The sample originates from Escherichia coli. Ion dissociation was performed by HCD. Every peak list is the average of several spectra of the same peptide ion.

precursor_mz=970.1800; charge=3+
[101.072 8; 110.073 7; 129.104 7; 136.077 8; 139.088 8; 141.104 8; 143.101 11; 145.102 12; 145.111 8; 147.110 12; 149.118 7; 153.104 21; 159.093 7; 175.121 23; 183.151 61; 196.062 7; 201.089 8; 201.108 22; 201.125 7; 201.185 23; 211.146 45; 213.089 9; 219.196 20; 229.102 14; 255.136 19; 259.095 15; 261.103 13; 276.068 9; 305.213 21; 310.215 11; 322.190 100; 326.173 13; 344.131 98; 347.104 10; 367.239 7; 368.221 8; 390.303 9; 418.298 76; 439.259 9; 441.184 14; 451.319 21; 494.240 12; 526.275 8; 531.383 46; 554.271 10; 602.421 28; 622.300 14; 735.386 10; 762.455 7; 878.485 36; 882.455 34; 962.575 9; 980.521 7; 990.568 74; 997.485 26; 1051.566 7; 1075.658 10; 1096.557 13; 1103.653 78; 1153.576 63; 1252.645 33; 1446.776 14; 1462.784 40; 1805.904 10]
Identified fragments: 322.190 -> y2, 344.131 -> int(PMD), 1103.653 -> b7, 418.298 -> b1, 990.568 -> b6, 1153.576 -> y10, 183.151 -> int(LP-CO), 531.383 -> b2, 211.146 -> int(LP), 1462.784 -> y13, 882.455 -> y7, 1252.645 -> y11, 602.421 -> b3, 997.485 -> y8, 175.121 -> y1, 201.108 -> int(PM-CO), 305.213 -> tag ion, 229.102 -> int(PM), 441.184 -> int(PMDP), 1446.776 -> b10, 622.300 -> y5, 1096.557 -> y9, 326.173 -> int(DPI), 494.240 -> y4, 310.215 -> int(PIV), 1805.904 -> y16, 735.386 -> y6, 554.271 -> int(PMDPI), 347.104 -> int(AC[Carbamidomethyl]D), 1075.658 -> a7, 213.089 -> int(DP), 962.575 -> a6, 276.068 -> int(C[Carbamidomethyl]D), 390.303 -> a1, 439.259 -> int(DLLP), 101.072 -> imm(Q), 762.455 -> b4, 367.239 -> int(PIVG)
Peptide: [iTRAQ8plex]-IIAC[Carbamidomethyl]DLLPMDPIVGVDFLQGDFR
Confidence: 99%
Modified residues: an iTRAQ 8-plex tag on the N-terminus and carbamidomethylation on C4 | Theoretical neutral mass: 2907.5181 Da | Share of listed intensity explained: 78% | Cleavages seen: 17 of 22 | From protein: Ribosomal RNA large subunit methyltransferase E (rlmE, P0C0R7) | Protein positions: 79-101